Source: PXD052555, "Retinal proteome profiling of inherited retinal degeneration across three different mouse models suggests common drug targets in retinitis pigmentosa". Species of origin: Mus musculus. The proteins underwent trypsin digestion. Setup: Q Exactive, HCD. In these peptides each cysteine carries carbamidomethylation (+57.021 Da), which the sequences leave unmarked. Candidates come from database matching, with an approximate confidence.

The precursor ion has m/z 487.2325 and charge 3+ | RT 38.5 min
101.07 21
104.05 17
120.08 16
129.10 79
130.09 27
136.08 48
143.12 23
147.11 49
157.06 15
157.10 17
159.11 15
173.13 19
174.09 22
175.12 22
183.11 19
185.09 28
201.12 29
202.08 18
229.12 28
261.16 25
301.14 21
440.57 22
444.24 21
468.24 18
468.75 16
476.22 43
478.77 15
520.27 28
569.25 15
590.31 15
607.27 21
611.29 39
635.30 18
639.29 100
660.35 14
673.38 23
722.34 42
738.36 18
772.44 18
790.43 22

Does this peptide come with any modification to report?
No reportable modification.

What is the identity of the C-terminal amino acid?
K, that is, lysine.

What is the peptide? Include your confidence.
{"RFDGYVSDSATNK": 0.99}

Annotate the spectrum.
120.08 -> Imm-F; 129.10 -> y_1-18; 130.09 -> y_1-17; 136.08 -> Imm-Y; 147.11 -> y_1; 261.16 -> y_2; 476.22 -> b_4; 520.27 -> y_5; 611.29 -> a_5; 635.30 -> y_6; 639.29 -> b_5; 722.34 -> y_7; 738.36 -> b_6

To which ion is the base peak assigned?
m/z 639.29, ion b_5, the first 5 residues (RFDGY), charge 1+.